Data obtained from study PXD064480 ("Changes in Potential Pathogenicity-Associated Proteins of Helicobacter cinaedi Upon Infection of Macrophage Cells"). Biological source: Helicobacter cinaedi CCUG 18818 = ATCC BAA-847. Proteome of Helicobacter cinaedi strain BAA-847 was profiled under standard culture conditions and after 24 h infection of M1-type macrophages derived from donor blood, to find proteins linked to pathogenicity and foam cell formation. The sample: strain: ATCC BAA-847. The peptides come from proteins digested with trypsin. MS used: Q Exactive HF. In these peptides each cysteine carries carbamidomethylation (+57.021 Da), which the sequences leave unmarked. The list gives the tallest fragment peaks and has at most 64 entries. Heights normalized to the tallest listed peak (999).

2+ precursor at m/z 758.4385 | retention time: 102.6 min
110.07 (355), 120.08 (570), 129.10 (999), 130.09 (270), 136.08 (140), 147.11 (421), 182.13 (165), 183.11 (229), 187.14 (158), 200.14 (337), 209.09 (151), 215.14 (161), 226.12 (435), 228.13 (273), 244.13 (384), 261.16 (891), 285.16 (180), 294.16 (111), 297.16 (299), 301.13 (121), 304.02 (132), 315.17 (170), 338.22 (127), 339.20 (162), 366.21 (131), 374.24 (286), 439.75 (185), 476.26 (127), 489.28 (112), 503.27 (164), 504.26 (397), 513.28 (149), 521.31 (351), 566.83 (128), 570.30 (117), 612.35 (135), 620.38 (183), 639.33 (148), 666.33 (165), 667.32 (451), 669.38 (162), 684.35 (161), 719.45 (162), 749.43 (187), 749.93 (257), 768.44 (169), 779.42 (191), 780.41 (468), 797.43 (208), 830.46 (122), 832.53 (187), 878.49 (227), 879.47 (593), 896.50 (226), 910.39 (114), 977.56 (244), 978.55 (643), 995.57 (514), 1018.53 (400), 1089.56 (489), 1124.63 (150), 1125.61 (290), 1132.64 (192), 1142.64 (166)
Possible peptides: {"QVGVHYIVVFLNK": 0.99}
Formula: C73H114N18O17; Calculated monoisotopic mass: 1514.8609 Da; Precursor mass error: +1.0 ppm; Backbone bonds with an ion: 10 of 12; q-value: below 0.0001; Species: Helicobacter cinaedi
Annotated peaks: y1-H2O+ = 129.10, y2+ = 261.16, b9-NH3+ = 978.55, b8-NH3+ = 879.47, imm F = 120.08, b9+ = 995.57, b7-NH3+ = 780.41, b6-NH3+ = 667.32, y1+ = 147.11, b5-NH3+ = 504.26, y2-NH3+ = 244.13, imm H = 110.07, y4+ = 521.31, a2+ = 200.14, b10-NH3+ = 1125.61, y3+ = 374.24, b2+ = 228.13, y1-NH3+ = 130.09, precursor-NH3++ = 749.93, b9-H2O+ = 977.56, b8-H2O+ = 878.49, b8+ = 896.50, b7+ = 797.43, y9+ = 1132.64, b7-H2O+ = 779.42, precursor-H2O++ = 749.43, y7+ = 832.53, b8-H2O++ = 439.75, y5+ = 620.38, b3+ = 285.16, b10+ = 1142.64, b6-H2O+ = 666.33, b5-H2O+ = 503.27, y6+ = 719.45, b6+ = 684.35, b10-H2O+ = 1124.63, internal VHYI = 513.28, imm Y = 136.08, b4-H2O+ = 366.21, y9++ = 566.83, internal HY = 301.13, b9-H2O++ = 489.28, internal GVH = 294.16